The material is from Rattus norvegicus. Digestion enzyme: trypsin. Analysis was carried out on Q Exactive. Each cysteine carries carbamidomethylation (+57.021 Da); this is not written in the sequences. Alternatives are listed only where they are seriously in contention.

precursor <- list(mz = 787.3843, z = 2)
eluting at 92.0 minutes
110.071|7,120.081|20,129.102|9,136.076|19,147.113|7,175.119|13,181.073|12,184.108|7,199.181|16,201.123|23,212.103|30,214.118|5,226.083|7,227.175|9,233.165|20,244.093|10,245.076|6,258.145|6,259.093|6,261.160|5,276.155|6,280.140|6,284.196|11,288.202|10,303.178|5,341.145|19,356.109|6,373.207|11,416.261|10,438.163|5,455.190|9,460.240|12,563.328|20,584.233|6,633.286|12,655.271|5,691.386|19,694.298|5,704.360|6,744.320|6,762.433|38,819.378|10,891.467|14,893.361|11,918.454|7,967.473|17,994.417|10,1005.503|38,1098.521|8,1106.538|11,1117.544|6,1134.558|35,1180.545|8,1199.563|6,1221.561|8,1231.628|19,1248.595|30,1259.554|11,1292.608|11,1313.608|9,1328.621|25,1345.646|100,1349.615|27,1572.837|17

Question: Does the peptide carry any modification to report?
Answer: No, none.

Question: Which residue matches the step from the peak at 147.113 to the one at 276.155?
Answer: Difference 129.042, in line with glutamate (E) (residue mass 129.043).

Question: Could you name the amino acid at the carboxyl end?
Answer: The residue is lysine (K).

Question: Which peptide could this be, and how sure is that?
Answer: FLNTMSAYSVSPEK (firm, 98%)

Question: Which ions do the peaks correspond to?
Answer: [(120.08, "immonium F"), (233.17, "a2"), (136.08, "immonium Y"), (967.47, "y9"), (460.24, "y4"), (373.21, "y3"), (129.10, "y1-H2O"), (1313.61, "y12"), (1098.52, "y10"), (147.11, "y1"), (276.16, "y2"), (1199.56, "y11"), (258.15, "y2-H2O"), (261.16, "b2")]

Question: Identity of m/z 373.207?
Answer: m/z 373.207 is labelled y3, which refers to the last 3 residues (PEK), charge 1+.

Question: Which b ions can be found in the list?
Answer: b2.